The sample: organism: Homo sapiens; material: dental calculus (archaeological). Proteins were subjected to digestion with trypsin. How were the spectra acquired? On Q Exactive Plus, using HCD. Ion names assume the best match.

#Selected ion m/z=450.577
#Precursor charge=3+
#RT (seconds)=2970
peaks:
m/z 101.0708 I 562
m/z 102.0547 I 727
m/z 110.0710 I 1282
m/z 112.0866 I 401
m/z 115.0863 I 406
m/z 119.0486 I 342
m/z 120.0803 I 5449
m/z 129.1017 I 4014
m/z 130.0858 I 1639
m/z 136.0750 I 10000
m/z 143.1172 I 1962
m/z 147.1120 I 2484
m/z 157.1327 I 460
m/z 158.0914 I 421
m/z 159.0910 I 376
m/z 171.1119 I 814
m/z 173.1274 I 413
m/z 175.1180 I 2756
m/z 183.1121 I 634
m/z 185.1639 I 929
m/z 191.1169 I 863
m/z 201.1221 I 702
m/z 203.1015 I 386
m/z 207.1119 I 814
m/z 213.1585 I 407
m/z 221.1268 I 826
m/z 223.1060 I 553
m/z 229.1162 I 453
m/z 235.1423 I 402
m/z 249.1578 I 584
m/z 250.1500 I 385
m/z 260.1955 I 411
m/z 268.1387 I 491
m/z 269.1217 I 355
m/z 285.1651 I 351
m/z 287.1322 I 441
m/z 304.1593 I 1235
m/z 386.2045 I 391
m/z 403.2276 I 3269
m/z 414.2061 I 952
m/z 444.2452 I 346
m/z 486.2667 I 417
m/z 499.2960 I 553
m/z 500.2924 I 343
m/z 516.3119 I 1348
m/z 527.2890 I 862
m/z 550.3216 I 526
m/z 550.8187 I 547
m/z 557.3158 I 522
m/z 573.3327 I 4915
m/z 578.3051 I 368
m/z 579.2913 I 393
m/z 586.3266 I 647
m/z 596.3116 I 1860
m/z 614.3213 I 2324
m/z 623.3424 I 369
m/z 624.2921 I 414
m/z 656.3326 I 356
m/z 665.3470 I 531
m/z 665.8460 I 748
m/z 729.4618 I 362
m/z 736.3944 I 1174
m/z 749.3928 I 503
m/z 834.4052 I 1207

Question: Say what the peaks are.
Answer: {"175.1180": "y1", "304.1593": "y2", "403.2276": "y3", "516.3119": "y4", "573.3327": "y5", "736.3944": "y6", "285.1651": "b2", "414.2061": "b3", "527.2890": "b4", "614.3213": "b5", "834.4052": "b7", "158.0914": "y1-NH3", "287.1322": "y2-NH3", "386.2045": "y3-NH3", "268.1387": "b2-NH3", "596.3116": "b5-H2O", "101.0708": "a1", "499.2960": "a4", "586.3266": "a5", "143.1172": "int(GL-CO)", "171.1119": "int(GL)", "173.1274": "int(IS-CO)", "183.1121": "int(IS-H2O)", "185.1639": "int(LV-CO)", "201.1221": "int(IS)", "213.1585": "int(LV)", "229.1162": "int(VE)", "486.2667": "int(REIS)", "102.0547": "imm(E)", "112.0866": "imm(R-NH3)", "136.0750": "imm(Y)"}

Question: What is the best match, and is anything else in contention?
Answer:
- QREISYGLVER - 0.99